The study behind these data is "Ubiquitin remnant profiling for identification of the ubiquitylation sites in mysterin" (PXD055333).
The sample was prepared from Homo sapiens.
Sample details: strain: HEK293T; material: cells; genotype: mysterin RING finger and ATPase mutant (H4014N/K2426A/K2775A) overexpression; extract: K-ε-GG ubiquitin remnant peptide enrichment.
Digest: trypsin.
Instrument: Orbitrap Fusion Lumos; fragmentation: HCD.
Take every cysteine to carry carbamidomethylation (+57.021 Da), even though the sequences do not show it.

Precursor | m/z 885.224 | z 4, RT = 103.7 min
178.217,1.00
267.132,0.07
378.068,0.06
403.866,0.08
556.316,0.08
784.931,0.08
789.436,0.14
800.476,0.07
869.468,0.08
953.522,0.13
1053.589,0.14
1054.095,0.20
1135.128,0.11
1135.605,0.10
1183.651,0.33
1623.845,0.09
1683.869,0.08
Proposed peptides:
* LDLSNNDISSLPYSLGNLHLK(gg)FLALEGNPLR 60%
Precursor neutral mass: 3536.867 Da
Peak assignments: 1183.651 y20++ | 1054.095 y18++ isotope | 789.436 y20+++ | 1053.589 y18++ | 953.522 y16++ | 1135.128 y19++ | 556.316 y5 | 869.468 y8